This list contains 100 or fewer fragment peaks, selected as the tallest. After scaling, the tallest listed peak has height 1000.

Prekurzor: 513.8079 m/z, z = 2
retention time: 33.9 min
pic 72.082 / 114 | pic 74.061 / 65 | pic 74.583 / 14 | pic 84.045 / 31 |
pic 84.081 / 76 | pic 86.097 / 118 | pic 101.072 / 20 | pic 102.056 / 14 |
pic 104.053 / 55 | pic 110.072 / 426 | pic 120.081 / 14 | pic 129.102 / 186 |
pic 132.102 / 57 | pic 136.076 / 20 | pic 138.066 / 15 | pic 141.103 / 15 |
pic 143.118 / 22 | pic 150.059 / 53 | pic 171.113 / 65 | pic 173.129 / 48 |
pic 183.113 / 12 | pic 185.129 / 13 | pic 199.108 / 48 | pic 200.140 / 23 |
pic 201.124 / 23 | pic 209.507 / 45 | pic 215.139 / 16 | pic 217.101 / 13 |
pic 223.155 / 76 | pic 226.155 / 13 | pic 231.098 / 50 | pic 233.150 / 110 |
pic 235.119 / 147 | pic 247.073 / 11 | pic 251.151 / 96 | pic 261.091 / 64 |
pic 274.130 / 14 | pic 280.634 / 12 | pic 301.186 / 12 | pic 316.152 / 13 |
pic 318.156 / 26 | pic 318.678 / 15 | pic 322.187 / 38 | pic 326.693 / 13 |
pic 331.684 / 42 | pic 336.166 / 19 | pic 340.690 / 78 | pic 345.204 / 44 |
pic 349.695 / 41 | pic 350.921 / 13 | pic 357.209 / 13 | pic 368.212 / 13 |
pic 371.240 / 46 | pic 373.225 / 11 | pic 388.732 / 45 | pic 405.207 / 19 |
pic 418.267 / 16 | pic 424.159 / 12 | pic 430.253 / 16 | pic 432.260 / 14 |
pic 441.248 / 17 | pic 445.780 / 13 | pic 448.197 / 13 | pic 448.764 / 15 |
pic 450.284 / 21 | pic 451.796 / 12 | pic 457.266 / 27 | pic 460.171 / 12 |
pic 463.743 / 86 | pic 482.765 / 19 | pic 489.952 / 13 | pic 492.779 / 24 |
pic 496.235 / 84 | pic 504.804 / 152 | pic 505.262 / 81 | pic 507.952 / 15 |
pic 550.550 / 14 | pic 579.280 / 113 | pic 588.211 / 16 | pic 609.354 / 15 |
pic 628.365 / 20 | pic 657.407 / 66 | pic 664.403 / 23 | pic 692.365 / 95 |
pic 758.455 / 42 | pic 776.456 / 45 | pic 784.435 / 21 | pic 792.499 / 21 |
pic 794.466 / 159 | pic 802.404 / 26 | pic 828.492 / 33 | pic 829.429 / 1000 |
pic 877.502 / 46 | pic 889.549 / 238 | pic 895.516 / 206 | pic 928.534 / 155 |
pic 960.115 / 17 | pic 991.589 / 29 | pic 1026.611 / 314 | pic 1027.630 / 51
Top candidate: HPKFVGKTL (99%)
Mods: none | Elemental formula: C49H79N13O11 | Precursor error: -0.9 ppm | Matched intensity: 42% | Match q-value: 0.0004 | Protein's organism: Homo sapiens | Measured neutral mass: 1025.601 Da
Ion assignments:
Imm-V 72.082
Imm-T 74.061
Imm-K-NH3 84.081
Imm-L/I 86.097
Imm-H 110.072
Imm-F 120.081
y1 132.102
y4-NH3++ 201.124
y2-H2O 215.139
y2 233.150
b2 235.119
b3-H2O 345.204
PKF internal 373.225
b7-H2O++ 388.732
y4 418.267
KFVG internal 432.260
p-H2O++ 504.804
b5 609.354
PKFVGK internal 657.407
y6 664.403
b7-H2O 776.456
y7 792.499
b7 794.466
b8-H2O 877.502
y8 889.549
b8 895.516
p 1026.611
Probable second peptide in the scan: TPHLAKTEM (2+), giving y1 150.059, b2 199.108, b3 336.166, y5 579.280, y6 692.365, y7 829.429

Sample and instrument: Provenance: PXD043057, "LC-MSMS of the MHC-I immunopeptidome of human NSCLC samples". Origin (species): Homo sapiens. No enzymatic digestion preceded the measurement of these peptides. Data were collected on orbitrap.